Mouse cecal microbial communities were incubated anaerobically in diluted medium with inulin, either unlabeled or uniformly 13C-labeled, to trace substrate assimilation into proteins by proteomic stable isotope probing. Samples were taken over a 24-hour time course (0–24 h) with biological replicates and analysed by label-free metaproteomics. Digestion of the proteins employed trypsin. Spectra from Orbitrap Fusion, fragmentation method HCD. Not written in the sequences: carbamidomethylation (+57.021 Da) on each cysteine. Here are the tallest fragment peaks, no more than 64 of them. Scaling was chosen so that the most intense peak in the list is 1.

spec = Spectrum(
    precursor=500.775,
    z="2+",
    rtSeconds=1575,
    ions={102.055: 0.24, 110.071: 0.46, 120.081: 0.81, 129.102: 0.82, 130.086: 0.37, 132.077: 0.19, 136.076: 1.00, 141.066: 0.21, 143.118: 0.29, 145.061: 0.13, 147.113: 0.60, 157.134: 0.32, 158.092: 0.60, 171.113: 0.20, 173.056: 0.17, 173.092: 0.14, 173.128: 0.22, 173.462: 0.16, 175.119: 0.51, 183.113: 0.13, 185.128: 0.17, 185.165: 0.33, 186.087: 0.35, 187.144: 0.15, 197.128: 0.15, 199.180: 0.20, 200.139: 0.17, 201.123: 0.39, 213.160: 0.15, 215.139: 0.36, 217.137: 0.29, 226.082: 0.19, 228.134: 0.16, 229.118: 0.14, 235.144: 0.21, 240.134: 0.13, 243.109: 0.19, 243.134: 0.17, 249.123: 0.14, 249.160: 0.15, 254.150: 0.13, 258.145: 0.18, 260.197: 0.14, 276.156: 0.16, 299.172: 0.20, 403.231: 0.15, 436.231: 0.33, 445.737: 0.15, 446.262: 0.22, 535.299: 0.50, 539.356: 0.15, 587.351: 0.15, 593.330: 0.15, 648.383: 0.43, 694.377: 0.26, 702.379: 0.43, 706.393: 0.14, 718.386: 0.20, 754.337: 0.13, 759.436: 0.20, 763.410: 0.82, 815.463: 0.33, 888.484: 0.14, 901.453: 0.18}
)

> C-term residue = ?
Lysine (K).

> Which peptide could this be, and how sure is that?
NALDAINAAK
Chance of being right: 99%

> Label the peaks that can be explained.
129.102 → y1-H2O
130.086 → y1-NH3
147.113 → y1
158.092 → a2
186.087 → b2
200.139 → y2-H2O
201.123 → y2-NH3
299.172 → b3
403.231 → y4
587.351 → y6
702.379 → y7
815.463 → y8

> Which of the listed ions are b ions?
b2 and b3.